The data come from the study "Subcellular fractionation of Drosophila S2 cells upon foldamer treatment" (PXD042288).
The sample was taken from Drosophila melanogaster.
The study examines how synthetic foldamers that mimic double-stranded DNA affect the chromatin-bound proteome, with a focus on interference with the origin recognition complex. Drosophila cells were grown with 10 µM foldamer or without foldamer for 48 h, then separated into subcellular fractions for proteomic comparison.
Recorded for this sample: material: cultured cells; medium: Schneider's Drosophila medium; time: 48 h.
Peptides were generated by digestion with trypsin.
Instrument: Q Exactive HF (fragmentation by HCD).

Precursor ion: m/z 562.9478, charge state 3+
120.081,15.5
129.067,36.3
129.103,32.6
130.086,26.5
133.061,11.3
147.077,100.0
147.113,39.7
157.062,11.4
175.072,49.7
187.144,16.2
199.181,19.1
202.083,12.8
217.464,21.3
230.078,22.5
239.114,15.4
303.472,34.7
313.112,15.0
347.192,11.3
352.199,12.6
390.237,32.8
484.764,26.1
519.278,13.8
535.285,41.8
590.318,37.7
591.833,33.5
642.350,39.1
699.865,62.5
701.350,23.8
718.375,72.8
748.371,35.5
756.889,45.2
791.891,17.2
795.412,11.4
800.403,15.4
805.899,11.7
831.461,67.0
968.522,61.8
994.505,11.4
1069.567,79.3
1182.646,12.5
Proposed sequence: SSNDTITHIQAESGVK - 0.99
Modified residues: none; Elemental formula: C69H115N21O28; Calculated monoisotopic mass: 1685.8220 Da; Error: -0.3 ppm; Matched intensity: 83%; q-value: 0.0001; Protein match: EG:EG0003.2 protein (Fbgn0014870;psi protein) (Psi, O96828); Residues: 153-168; Observed mass: 1685.822 Da; Order taken from the database: S13-V15
What each peak is: 129.103 y1-H2O, 130.086 y1-NH3, 147.077 a2, 147.113 y1, 157.062 b2-H2O, 175.072 b2, 202.083 int(SN), 230.078 int(ND), 239.114 int(TH), 352.199 int(ITH), 390.237 y4, 484.764 y9++, 519.278 y5, 535.285 y10++, 590.318 y6, 591.833 y11++, 642.350 y12++, 699.865 y13++, 701.350 y7-NH3, 718.375 y7, 748.371 y14-NH3++, 756.889 y14++, 791.891 y15-NH3++, 800.403 y15++, 831.461 y8, 968.522 y9, 1069.567 y10, 1182.646 y11